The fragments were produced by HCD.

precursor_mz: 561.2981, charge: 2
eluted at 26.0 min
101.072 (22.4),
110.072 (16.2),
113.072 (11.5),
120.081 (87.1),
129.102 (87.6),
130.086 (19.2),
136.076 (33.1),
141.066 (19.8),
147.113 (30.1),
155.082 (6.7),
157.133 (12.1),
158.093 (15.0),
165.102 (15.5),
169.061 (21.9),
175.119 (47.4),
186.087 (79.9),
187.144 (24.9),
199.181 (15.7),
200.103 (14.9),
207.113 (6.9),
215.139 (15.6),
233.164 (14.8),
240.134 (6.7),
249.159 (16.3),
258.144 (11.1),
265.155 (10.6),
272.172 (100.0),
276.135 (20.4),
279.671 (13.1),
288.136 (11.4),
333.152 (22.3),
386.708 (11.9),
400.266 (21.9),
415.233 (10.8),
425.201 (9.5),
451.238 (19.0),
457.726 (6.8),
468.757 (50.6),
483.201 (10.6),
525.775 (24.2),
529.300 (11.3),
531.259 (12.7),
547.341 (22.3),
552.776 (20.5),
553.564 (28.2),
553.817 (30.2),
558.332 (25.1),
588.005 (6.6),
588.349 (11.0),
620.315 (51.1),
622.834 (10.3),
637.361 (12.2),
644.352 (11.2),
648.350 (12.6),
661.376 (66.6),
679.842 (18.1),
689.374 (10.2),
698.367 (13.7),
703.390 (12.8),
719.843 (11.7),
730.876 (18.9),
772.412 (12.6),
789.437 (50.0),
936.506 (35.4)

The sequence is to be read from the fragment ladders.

For precursor m/z 561.2981 and charge 2+: neutral mass 1120.582 Da.

y ladder as read from the C-terminus, with water plus a proton (19.018) as the base:
y1 175.119: +156.101 = R
y2 272.172: +97.053 = P
y3 400.266: +128.094 = K
y4 547.341: +147.075 = F
y5 661.376: +114.035 = N
y6 789.437: +128.061 = Q
y7 936.506: +147.069 = F
Gap from the last y ion to MH+: 185.08 = a gap, perhaps A + N, or G + Q

b series (read from the N-terminus; start 1.007, a proton):
b2 186.087: +185.080 = a gap, perhaps A + N, or G + Q
b3 333.152: +147.065 = F

The steps fix {185.080}FQNFKPR, where a mass stands for residues that they leave open.

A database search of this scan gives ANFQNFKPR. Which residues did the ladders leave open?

AN accounts for the 185.080 gap (calc. 185.080).
Peptide mass: 1120.578 Da (calculated).

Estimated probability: 99%
Marked peaks:
* 175.119 = y1
* 272.172 = y2
* 400.266 = y3
* 547.341 = y4
* 661.376 = y5
* 789.437 = y6
* 936.506 = y7
* 468.757 = y7++
* 525.775 = y8++
* 186.087 = b2
* 333.152 = b3
* 644.352 = y5-NH3
* 772.412 = y6-NH3
* 386.708 = y6-NH3++
* 169.061 = b2-NH3
* 158.093 = a2
* 552.776 = precursor-NH3++
* 276.135 = internal-FQ
* 101.072 = immonium Q
* 120.081 = immonium F